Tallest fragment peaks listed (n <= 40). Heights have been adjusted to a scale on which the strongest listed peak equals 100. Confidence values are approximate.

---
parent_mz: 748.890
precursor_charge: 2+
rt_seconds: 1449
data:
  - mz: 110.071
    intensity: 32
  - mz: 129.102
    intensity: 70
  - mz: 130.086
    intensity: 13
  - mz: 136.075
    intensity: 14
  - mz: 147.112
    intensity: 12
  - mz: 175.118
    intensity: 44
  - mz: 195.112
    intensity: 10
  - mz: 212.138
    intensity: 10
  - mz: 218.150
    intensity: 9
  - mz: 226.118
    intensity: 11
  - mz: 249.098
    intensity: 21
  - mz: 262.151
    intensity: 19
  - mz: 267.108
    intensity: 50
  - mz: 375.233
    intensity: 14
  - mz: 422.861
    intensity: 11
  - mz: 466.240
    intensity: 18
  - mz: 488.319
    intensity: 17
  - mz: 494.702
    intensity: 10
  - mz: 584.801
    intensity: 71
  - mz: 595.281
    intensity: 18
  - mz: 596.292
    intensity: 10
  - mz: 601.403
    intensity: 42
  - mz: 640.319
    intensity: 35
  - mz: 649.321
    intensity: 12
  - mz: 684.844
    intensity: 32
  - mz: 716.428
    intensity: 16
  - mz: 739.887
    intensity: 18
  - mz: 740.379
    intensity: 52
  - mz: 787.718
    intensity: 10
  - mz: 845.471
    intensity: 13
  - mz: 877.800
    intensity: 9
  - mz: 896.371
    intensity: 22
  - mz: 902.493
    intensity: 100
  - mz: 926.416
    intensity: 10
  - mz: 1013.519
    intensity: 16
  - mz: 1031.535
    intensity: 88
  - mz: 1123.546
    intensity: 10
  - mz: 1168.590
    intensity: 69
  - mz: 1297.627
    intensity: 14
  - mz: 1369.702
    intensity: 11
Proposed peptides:
- KAQ(+0.98)HEGEDIIISR (99%)
Mods: deamidation on Q3 | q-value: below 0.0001 | From protein: Aminomethyltransferase (gcvT, A0A246ET92) | Species: Prevotella intermedia | Residues whose order the peaks leave open: none
Ion assignments: y1 175.118, y2 262.151, y3 375.233, y4 488.319, y5 601.403, y6 716.428, y7 845.471, y8 902.493, y9 1031.535, y10 1168.590, y10 2+ 584.801, y11 1297.627, y11 2+ 649.321, y12 2+ 684.844, b4 466.240, b5 595.281, b8 896.371, y9-H2O 1013.519, y11-H2O 2+ 640.319, precursor-H2O 2+ 739.887, precursor-NH3 2+ 740.379, int(Q(+0.98)H) 267.108, imm H 110.071

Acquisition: Organism of origin: Prevotella intermedia ATCC 25611 = DSM 20706. Sample details: strain: ATCC 25611; medium: brain-heart infusion and tryptic soy broth with hemin, vitamin K and cysteine; time: 24 h growth. Digestion of the proteins employed trypsin. Tandem mass spectra were obtained on Orbitrap Fusion Lumos.